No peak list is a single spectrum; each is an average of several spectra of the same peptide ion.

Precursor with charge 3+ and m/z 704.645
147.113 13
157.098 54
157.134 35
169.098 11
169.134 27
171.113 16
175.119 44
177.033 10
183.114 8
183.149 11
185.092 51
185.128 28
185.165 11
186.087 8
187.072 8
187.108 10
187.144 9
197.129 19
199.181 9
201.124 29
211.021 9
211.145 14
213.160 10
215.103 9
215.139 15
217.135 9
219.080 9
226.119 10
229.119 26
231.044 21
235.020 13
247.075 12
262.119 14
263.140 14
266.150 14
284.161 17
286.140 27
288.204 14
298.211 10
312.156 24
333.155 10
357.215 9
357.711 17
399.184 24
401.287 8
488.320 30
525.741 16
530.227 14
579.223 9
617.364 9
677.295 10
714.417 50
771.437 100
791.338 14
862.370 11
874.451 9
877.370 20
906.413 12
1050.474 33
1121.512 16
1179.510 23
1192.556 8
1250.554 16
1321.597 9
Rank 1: SPVDMFNAAC[+305.0682]GPESLIR
Certainty: very high, 99%
Elemental formula: C87H138N24O31S3
Calculated mass: 2110.9122 Da
Share of listed intensity explained: 60%
Stretches of unproven order: S1-P2
Fragment assignments:
157.098 a2
169.134 int PV-CO
175.119 y1
183.114 int SL-H2O
185.092 b2
186.087 int NA
187.108 int VD-CO
197.129 int PV
201.124 int SL
215.103 int VD
219.080 int DM-CO
247.075 int DM
262.119 int FN
266.150 b3-H2O
284.161 b3
288.204 y2
312.156 int PVD
333.155 int FNA
357.711 y6 2+
399.184 b4
401.287 y3
488.320 y4
530.227 b5
617.364 y5
677.295 b6
714.417 y6
771.437 y7
791.338 b7
862.370 b8
1179.510 y8
1250.554 y9
1321.597 y10

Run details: Taxon: Escherichia coli. Fragmentation was done with HCD.